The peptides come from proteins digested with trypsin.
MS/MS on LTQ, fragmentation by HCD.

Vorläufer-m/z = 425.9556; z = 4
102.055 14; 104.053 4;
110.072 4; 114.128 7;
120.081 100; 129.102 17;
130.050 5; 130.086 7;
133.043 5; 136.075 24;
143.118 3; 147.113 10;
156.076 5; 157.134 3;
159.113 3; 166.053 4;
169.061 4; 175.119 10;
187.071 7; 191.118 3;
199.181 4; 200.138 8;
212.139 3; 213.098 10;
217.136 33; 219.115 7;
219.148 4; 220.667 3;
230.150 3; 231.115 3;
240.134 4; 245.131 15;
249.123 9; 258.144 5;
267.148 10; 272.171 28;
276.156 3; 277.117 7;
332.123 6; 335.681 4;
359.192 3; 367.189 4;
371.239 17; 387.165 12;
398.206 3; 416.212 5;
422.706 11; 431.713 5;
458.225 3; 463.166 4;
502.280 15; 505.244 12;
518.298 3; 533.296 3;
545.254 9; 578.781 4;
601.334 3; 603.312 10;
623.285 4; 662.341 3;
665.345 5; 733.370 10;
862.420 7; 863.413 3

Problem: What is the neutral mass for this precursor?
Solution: From (m/z − 1.00728) × 4 we get 1699.793 Da.

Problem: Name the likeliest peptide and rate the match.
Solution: KTEGEFFEAEKEEK, near certain

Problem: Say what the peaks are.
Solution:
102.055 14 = imm(E); 104.053 4 = ?;
110.072 4 = ?; 114.128 7 = ?;
120.081 100 = imm(F); 129.102 17 = y1-H2O;
130.050 5 = ?; 130.086 7 = y1-NH3;
133.043 5 = ?; 136.075 24 = ?;
143.118 3 = ?; 147.113 10 = y1;
156.076 5 = ?; 157.134 3 = ?;
159.113 3 = ?; 166.053 4 = ?;
169.061 4 = internal EG-H2O; 175.119 10 = ?;
187.071 7 = internal EG; 191.118 3 = ?;
199.181 4 = ?; 200.138 8 = ?;
212.139 3 = b2-H2O; 213.098 10 = ?;
217.136 33 = ?; 219.115 7 = ?;
219.148 4 = ?; 220.667 3 = ?;
230.150 3 = b2; 231.115 3 = ?;
240.134 4 = ?; 245.131 15 = y6+++;
249.123 9 = internal EF-CO; 258.144 5 = y2-H2O;
267.148 10 = y4++; 272.171 28 = ?;
276.156 3 = y2; 277.117 7 = internal EF;
332.123 6 = ?; 335.681 4 = ?;
359.192 3 = b3; 367.189 4 = y6++;
371.239 17 = ?; 387.165 12 = ?;
398.206 3 = b4-H2O; 416.212 5 = b4;
422.706 11 = y7-H2O++; 431.713 5 = y7++;
458.225 3 = internal EAEK; 463.166 4 = ?;
502.280 15 = ?; 505.244 12 = y8++;
518.298 3 = ?; 533.296 3 = y4;
545.254 9 = b5; 578.781 4 = y9++;
601.334 3 = ?; 603.312 10 = ?;
623.285 4 = ?; 662.341 3 = y5;
665.345 5 = ?; 733.370 10 = y6;
862.420 7 = y7; 863.413 3 = ?

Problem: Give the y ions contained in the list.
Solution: y1, y2, y4, y5, y6, y7, y8 and y9.

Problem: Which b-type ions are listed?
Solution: b2, b3, b4 and b5.

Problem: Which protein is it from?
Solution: Large ribosomal subunit protein eL6z (RPL6A, Q9FZ76), residues 171 to 184; it is shared, with other genes numbering 8.